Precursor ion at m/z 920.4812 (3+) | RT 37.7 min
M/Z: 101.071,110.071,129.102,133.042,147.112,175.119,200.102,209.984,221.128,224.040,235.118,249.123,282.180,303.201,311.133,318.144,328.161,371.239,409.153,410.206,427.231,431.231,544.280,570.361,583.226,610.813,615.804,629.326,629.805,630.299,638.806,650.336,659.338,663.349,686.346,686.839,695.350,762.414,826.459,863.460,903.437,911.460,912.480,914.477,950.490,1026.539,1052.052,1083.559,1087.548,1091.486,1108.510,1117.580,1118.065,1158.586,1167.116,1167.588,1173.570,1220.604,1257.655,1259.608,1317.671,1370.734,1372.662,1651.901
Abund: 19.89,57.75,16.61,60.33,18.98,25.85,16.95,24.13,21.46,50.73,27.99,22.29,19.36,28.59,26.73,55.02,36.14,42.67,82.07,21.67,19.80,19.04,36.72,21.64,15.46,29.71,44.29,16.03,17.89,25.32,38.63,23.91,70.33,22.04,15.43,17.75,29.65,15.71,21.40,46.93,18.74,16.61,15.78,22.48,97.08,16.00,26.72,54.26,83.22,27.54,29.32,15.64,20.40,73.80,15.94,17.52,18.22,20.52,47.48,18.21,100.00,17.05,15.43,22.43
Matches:
  QAQVVMHDQAPALIVAHSTVYEPVR, probability 99%
PTMs: none | Formula: C122H195N35O36S | Calculated monoisotopic mass: 2758.4225 Da | Matched intensity: 53% | Cleavages seen: 17 of 24 | Neutral mass: 2758.422 Da | Stretches of unproven order: Q1-A2, H7-A10, P11-A12, Y21-E22, P23-V24
What each peak is:
y1 +R: 175.12
y3 +PV: 371.24
y5 +YE: 663.35
y6 +V: 762.41
y7 +T: 863.46
y8 +S: 950.49
y9 +H: 1087.55
y9 2+: 544.28
y10 +A: 1158.59
y11 +V: 1257.66
y11 2+: 629.33
y12 +I: 1370.73
y15 +PAL: 1651.90
y15 2+: 826.46
y19 2+: 1052.05
y20 2+ +M: 1117.58
b2 +QA: 200.10
b3 +Q: 328.16
b4 +V: 427.23
b10: 1108.51
b12 2+ +PA: 638.81
b13 2+ +L: 695.35
b3-NH3: 311.13
b4-NH3: 410.21
b10-NH3: 1091.49
b12-H2O 2+: 629.81
b12-NH3 2+: 630.30
b13-NH3: 1372.66
b13-H2O 2+: 686.35
b13-NH3 2+: 686.84
a1: 101.07
parent-H2O 3+: 914.48
int(PAL): 282.18
imm. H: 110.07

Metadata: The peptides come from proteins digested with trypsin. Analysis was carried out on Q Exactive HF.